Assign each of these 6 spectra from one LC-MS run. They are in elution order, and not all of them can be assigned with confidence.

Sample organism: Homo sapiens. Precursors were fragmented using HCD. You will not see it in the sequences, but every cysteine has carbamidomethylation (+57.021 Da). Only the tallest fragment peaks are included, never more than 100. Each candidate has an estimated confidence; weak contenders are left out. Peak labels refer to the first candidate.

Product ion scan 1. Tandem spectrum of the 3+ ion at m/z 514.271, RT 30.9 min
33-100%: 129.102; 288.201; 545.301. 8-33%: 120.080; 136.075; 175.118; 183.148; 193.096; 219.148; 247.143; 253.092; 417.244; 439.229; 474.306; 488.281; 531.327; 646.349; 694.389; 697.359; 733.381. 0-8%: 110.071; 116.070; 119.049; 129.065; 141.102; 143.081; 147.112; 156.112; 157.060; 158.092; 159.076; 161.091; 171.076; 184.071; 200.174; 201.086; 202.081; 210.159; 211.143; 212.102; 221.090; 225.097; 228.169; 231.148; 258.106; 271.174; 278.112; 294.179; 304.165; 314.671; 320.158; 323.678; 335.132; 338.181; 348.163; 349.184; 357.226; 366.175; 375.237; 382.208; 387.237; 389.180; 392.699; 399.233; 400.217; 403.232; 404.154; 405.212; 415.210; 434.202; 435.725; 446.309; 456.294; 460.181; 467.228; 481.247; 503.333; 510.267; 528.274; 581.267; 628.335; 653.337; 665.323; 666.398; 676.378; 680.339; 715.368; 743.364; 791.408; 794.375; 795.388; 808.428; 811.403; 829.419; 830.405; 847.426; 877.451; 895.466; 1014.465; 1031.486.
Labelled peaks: 120.080 imm(F), 129.065 internal-GA, 136.075 imm(Y), 158.092 y1-NH3, 159.076 internal-TG, 175.118 y1, 184.071 internal-NS-H2O, 193.096 internal-GY-CO, 200.174 a2, 201.086 internal-AE, 202.081 internal-NS, 210.159 b2-H2O, 211.143 b2-NH3, 219.148 internal-VF-CO, 221.090 internal-GY, 228.169 b2, 247.143 internal-VF, 258.106 internal-GAE, 271.174 y2-NH3, 278.112 internal-YN, 288.201 y2, 304.165 internal-FVG, 314.671 y6-H2O 2+, 320.158 internal-VGY, 323.678 y6 2+, 335.132 internal-GYN, 357.226 b3-H2O, 375.237 b3, 399.233 y3-H2O, 400.217 y3-NH3, 403.232 internal-VFVG, 415.210 y8-H2O 2+, 417.244 y3, 434.202 internal-VGYN, 439.229 b8-H2O 2+, 446.309 a4, 456.294 b4-H2O, 467.228 internal-FVGY, 474.306 b4, 488.281 y4, 503.333 a5, 528.274 y5-NH3, 531.327 b5, 545.301 y5, 628.335 y6-H2O, 646.349 y6, 666.398 a6, 676.378 b6-H2O, 694.389 b6, 715.368 y7-H2O, 733.381 y7, 791.408 b7-NH3, 808.428 b7, 829.419 y8-H2O, 847.426 y8, 877.451 b8-H2O, 895.466 b8
Leading candidate: KVFVGYNSTGAELR, high
Explained intensity: 75%

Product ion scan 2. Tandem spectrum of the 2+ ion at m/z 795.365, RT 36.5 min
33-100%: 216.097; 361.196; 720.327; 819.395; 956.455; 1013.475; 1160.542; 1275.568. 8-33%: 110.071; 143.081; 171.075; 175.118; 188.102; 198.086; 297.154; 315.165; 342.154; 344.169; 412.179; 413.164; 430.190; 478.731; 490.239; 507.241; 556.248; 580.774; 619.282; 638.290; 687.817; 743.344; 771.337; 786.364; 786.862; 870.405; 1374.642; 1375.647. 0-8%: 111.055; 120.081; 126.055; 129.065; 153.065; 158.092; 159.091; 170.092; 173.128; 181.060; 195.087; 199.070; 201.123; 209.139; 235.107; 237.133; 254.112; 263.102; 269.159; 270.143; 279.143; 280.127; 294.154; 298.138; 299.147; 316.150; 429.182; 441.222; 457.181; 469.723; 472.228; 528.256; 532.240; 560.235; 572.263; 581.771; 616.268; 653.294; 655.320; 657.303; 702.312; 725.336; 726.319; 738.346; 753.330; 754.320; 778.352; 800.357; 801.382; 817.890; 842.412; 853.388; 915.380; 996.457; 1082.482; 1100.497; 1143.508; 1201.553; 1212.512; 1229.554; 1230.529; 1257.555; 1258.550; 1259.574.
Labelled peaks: 110.071 imm(H), 120.081 imm(F), 158.092 y1-NH3, 159.091 imm(W), 173.128 internal-TV-CO, 175.118 y1, 188.102 a2, 195.087 internal-GH, 198.086 b2-H2O, 199.070 b2-NH3, 201.123 internal-TV, 209.139 internal-HV-CO, 216.097 b2, 235.107 internal-DF-CO, 237.133 internal-HV, 263.102 internal-DF, 294.154 internal-GHV, 297.154 b3-H2O, 298.138 b3-NH3, 315.165 b3, 316.150 internal-TVD, 342.154 internal-FGH, 344.169 y2-NH3, 361.196 y2, 412.179 b4-H2O, 413.164 b4-NH3, 430.190 b4, 441.222 internal-FGHV, 457.181 internal-DFGH, 469.723 y7-H2O 2+, 472.228 y3-H2O, 478.731 y7 2+, 490.239 y3, 507.241 y8 2+, 560.235 b5-NH3, 572.263 y9-NH3 2+, 580.774 y9 2+, 616.268 b6-H2O, 619.282 y4, 638.290 y10 2+, 687.817 y11 2+, 702.312 y5-H2O, 720.327 y5, 738.346 y12 2+, 743.344 a7, 753.330 b7-H2O, 771.337 b7, 786.364 prec-H2O 2+, 786.862 prec-H2O 2+ iso1, 801.382 y6-H2O, 819.395 y6, 842.412 a8, 870.405 b8, 956.455 y7, 996.457 y8-NH3, 1013.475 y8, 1082.482 b10-H2O, 1100.497 b10, 1143.508 y9-NH3, 1160.542 y9, 1212.512 b11-NH3, 1257.555 y10-H2O, 1258.550 y10-NH3, 1275.568 y10, 1374.642 y11, 1375.647 y11 iso1
Leading candidate: NTVDFGHVTEEWR, high
Explained intensity: 88%

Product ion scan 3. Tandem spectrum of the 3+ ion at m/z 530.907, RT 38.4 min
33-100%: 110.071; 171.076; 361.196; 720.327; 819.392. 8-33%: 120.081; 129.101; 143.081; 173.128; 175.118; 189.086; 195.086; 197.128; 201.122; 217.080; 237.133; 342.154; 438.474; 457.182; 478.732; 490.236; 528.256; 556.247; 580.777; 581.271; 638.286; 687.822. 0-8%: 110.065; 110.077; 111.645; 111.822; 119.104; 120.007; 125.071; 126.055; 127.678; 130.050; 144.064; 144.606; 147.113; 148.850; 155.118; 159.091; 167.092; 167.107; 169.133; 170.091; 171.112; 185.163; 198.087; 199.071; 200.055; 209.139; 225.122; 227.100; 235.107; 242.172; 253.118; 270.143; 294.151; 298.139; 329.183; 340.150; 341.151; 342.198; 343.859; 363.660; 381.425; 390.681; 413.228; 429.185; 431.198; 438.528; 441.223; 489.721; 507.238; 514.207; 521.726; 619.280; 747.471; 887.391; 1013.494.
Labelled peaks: 110.071 imm(H), 120.081 imm(F), 159.091 imm(W), 167.092 internal-GH-CO, 173.128 internal-TV-CO, 175.118 y1, 189.086 a2, 195.086 internal-GH, 199.071 b2-H2O, 200.055 b2-NH3, 201.122 internal-TV, 209.139 internal-HV-CO, 217.080 b2, 237.133 internal-HV, 298.139 b3-H2O, 342.154 internal-FGH, 361.196 y2, 441.223 internal-FGHV, 457.182 internal-DFGH, 478.732 y7 2+, 490.236 y3, 507.238 y8 2+, 580.777 y9 2+, 619.280 y4, 638.286 y10 2+, 687.822 y11 2+, 720.327 y5, 819.392 y6
Leading candidate: N(deam)TVDFGHVTEEWR, high
Explained intensity: 61%

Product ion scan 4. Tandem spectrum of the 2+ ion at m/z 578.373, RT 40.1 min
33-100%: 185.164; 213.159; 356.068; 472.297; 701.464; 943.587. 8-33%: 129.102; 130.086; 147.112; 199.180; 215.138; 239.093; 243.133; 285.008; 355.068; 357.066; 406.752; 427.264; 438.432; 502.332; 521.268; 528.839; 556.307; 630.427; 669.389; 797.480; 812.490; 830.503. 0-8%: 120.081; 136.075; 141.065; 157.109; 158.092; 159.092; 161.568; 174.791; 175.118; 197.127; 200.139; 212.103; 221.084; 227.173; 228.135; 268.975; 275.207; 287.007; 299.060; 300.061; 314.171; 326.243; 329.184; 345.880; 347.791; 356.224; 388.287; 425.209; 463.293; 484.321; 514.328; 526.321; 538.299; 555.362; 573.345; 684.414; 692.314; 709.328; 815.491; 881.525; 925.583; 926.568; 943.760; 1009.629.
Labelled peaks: 129.102 y1-H2O, 130.086 y1-NH3, 147.112 y1, 185.164 a2, 199.180 internal-IL-CO, 200.139 internal-AK, 213.159 b2, 215.138 internal-LE-CO, 227.173 internal-IL, 228.135 internal-NL, 243.133 internal-LE, 275.207 y2, 314.171 internal-LEA, 326.243 b3, 356.224 internal-KNL, 388.287 y3, 406.752 y7-H2O 2+, 427.264 internal-AKNL, 463.293 y8-H2O 2+, 472.297 y8 2+, 484.321 y4-H2O, 502.332 y4, 526.321 b5, 528.839 y9 2+, 630.427 y5, 701.464 y6, 812.490 y7-H2O, 830.503 y7, 925.583 y8-H2O, 926.568 y8-NH3, 943.587 y8, 1009.629 b9
Leading candidate: VILEAKNLKK, high
Explained intensity: 68%

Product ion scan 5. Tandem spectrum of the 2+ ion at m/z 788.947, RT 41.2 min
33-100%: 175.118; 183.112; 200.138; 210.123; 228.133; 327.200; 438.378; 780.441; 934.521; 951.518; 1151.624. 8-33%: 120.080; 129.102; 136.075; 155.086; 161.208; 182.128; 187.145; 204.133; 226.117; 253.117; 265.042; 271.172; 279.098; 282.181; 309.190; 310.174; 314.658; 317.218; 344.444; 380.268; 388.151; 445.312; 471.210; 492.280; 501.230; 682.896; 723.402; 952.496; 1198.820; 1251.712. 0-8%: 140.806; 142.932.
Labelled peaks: 129.102 y1-H2O, 136.075 imm(Y), 200.138 a2, 204.133 y2, 210.123 b2-H2O, 228.133 b2, 279.098 internal-DY, 309.190 b3-H2O, 310.174 b3-NH3, 317.218 y3, 327.200 b3, 445.312 y4, 723.402 y6, 780.441 prec-NH3 2+, 951.518 y8, 1151.624 y10
Leading candidate: QVVVTVLDYDKLGK, low / QVVVTVLDYDKIGK, low

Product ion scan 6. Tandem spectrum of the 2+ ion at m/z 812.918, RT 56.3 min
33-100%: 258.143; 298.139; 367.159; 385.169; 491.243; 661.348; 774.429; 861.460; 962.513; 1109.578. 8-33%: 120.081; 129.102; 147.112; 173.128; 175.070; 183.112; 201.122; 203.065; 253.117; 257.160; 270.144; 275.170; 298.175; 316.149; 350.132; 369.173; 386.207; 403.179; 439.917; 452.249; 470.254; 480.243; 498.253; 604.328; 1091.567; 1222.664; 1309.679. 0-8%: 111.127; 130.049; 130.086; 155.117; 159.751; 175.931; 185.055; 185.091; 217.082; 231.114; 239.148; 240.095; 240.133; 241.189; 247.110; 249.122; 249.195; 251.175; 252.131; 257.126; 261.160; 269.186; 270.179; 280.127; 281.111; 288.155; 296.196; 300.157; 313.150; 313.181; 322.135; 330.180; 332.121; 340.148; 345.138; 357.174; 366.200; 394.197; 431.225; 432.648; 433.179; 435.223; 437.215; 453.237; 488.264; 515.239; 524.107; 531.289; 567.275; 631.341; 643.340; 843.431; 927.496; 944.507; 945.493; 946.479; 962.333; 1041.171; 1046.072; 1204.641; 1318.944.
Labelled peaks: 120.081 imm(F), 129.102 y1-H2O, 130.086 y1-NH3, 147.112 y1, 173.128 internal-SL-CO, 175.070 a2, 183.112 internal-SL-H2O, 185.055 b2-H2O, 201.122 internal-SL, 203.065 b2, 217.082 internal-SE, 249.122 internal-FT, 257.160 y2-H2O, 258.143 y2-NH3, 261.160 internal-LF, 275.170 y2, 288.155 a3, 298.139 b3-H2O, 316.149 b3, 345.138 internal-SEQ, 385.169 b4-H2O, 386.207 y3-H2O, 403.179 b4, 491.243 y4, 498.253 b5-H2O, 604.328 y5, 643.340 y6-H2O, 661.348 y6, 774.429 y7, 861.460 y8, 944.507 y9-H2O, 945.493 y9-NH3, 946.479 b9-H2O, 962.513 y9, 1091.567 y10-H2O, 1109.578 y10, 1204.641 y11-H2O, 1222.664 y11, 1309.679 y12
Leading candidate: DSLSLFTSLGLSEQK, high
Explained intensity: 72%